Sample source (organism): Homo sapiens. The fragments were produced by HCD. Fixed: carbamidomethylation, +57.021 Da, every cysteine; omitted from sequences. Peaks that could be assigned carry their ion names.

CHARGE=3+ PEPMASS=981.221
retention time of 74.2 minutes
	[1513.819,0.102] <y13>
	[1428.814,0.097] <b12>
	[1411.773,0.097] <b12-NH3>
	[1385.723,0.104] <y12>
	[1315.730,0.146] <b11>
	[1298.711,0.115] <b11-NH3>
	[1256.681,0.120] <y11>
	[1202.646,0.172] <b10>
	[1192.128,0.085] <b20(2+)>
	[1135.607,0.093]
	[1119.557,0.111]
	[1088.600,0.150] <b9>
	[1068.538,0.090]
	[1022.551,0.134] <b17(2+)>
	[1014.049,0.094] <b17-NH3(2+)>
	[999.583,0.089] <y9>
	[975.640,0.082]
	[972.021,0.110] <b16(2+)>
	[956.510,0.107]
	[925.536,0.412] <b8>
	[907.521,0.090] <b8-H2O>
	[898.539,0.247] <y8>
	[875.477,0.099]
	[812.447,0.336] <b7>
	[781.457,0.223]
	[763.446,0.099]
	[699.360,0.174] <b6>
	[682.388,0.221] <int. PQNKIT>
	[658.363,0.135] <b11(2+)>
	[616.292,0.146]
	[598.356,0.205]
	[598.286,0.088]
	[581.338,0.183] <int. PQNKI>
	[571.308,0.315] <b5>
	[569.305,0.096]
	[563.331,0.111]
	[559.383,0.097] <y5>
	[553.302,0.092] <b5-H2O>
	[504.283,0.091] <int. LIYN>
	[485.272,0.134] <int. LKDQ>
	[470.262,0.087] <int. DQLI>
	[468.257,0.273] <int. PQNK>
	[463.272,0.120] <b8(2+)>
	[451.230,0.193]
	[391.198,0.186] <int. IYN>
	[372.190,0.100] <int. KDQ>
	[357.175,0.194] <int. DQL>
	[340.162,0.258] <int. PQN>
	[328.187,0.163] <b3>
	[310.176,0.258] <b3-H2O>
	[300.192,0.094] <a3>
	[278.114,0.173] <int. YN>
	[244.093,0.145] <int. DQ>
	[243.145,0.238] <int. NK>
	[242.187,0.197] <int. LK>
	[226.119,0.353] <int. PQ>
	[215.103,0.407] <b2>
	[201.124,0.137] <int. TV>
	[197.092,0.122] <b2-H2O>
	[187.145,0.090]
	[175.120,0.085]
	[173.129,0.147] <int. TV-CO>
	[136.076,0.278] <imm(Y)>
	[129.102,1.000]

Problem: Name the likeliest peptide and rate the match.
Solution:
- (ac)-ATLKDQLIYNLLKEEQTPQNKITVV (high)

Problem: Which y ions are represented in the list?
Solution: y5, y8, y9, y11, y12 and y13.

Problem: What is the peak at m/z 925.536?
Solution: m/z 925.536 is labelled b8, which refers to the first 8 residues (ATLKDQLI), charge 1+.

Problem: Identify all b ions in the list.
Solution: b2, b3, b5, b6, b7, b8, b9, b10, b11, b12, b16, b17 and b20.